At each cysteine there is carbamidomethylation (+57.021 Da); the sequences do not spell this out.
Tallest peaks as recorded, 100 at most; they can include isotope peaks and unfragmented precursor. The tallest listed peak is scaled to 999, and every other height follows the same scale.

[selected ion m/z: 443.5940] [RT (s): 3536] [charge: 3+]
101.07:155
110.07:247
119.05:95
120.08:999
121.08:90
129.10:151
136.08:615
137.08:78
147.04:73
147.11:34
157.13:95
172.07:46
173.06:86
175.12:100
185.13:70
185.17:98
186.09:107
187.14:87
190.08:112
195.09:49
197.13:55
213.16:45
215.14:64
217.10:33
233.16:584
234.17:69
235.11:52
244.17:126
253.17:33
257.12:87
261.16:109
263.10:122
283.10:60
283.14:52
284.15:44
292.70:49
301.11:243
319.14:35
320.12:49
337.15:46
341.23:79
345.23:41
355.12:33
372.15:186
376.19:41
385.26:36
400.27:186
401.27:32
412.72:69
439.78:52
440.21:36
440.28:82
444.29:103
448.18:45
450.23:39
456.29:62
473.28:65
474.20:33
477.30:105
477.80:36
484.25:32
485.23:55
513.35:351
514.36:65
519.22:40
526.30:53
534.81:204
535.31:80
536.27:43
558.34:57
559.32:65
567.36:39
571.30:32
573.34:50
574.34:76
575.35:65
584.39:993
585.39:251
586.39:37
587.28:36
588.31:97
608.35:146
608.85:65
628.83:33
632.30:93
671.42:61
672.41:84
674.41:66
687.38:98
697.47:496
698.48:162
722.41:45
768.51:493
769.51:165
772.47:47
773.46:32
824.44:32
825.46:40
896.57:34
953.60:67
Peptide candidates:
1. LFDGQALAIRPK	secure
Mods: none
Formula: C61H101N17O16
Annotated peaks: immonium Q at 101.07, immonium F at 120.08, immonium F isotope at 121.08, y1-H2O at 129.10, y1 at 147.11, int(AL-CO) at 157.13, int(DG) at 173.06, int(AL) at 185.13, int(GQ) at 186.09, a2 at 233.16, a2 isotope at 234.17, int(FD-CO) at 235.11, y2 at 244.17, int(GQA) at 257.12, b2 at 261.16, int(FD) at 263.10, y5++ at 292.70, int(DGQ) at 301.11, int(FDG) at 320.12, int(AIR) at 341.23, int(DGQA) at 372.15, b3 at 376.19, y3 at 400.27, y3 isotope at 401.27, y8-NH3++ at 440.28, int(FDGQ) at 448.18, y9++ at 477.30, y9++ isotope at 477.80, y4 at 513.35, y4 isotope at 514.36, y10-NH3++ at 526.30, y10++ at 534.81, y10++ isotope at 535.31, y5-NH3 at 567.36, y5 at 584.39, y5 isotope at 585.39, y5 2nd isotope at 586.39, y11++ at 608.35, y11++ isotope at 608.85, b6 at 632.30, y6 at 697.47, y6 isotope at 698.48, y7 at 768.51, y7 isotope at 769.51, y8 at 896.57, y9 at 953.60

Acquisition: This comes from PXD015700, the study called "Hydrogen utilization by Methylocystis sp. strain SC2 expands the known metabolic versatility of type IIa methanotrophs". Sample source (organism): Methylocystis hydrogenophila. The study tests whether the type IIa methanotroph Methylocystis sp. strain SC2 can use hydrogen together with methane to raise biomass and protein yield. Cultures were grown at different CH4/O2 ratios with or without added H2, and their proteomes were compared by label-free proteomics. The sample: strain: SC2; material: cells. Digestion of the proteins employed trypsin. Run on Q Exactive.